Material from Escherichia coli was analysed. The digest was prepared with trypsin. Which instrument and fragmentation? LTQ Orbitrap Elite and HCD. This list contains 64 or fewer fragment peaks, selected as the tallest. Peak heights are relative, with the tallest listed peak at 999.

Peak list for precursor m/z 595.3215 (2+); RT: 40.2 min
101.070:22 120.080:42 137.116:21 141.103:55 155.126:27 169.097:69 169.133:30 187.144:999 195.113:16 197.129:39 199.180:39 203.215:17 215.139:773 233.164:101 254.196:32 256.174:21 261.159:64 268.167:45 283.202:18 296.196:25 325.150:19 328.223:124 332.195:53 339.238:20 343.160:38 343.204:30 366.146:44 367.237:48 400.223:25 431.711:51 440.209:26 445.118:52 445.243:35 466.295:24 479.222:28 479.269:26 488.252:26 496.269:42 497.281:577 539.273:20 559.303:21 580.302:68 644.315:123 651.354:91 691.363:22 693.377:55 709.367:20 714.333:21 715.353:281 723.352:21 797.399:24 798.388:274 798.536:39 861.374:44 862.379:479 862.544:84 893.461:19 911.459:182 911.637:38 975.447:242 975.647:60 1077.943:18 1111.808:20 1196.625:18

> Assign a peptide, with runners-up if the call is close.
TLIFAM[Oxidation]PGSTK[Label:13C(6)15N(2)]
Confidence: 0.99

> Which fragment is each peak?
155.126 (y1+); 256.174 (y2+); 343.204 (y3+); 400.223 (y4+); 497.281 (y5+); 644.315 (y6+); 715.353 (y7+); 431.711 (y8++); 488.252 (y9++); 215.139 (b2+); 328.223 (b3+); 137.116 (y1-H2O+); 479.269 (y5-H2O+); 651.354 (y7-CH4SO+); 197.129 (b2-H2O+); 187.144 (a2+); 233.164 (internal IF-CO); 261.159 (internal IF); 332.195 (internal IFA); 343.160 (internal PGST); 366.146 (internal FAM[Oxidation]); 120.080 (F immonium)

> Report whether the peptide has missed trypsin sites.
None.

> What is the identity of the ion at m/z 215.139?
The identity of the m/z 215.139 peak is b2+: the first 2 residues (TL), charge 1+.

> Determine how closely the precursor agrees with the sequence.
Referenced to the computed m/z of 595.3225, the error is -1.6 ppm.